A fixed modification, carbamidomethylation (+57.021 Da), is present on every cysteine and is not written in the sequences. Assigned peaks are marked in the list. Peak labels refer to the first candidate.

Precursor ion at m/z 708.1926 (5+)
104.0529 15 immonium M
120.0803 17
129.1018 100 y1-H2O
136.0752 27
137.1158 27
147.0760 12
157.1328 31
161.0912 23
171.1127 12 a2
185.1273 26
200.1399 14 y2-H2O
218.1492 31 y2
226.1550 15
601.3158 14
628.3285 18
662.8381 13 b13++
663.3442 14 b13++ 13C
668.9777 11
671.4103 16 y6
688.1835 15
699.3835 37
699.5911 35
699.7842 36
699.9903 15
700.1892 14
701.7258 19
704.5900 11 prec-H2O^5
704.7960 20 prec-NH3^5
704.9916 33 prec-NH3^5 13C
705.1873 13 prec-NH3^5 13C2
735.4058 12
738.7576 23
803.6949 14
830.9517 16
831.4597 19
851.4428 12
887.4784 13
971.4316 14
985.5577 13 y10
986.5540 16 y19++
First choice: TPKTPKGPSSVEDIKAKMQASIEKGGSLPKVEAK
Reliability: 60%
Neutral mass: 3535.927 Da

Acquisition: The analysed material came from Homo sapiens. Conditions of this sample: material: cell lysate; method: SILAC, Q Exactive; silac pair: MCF-10A vs MCF-7. The protease here was trypsin. Fragmentation used: HCD.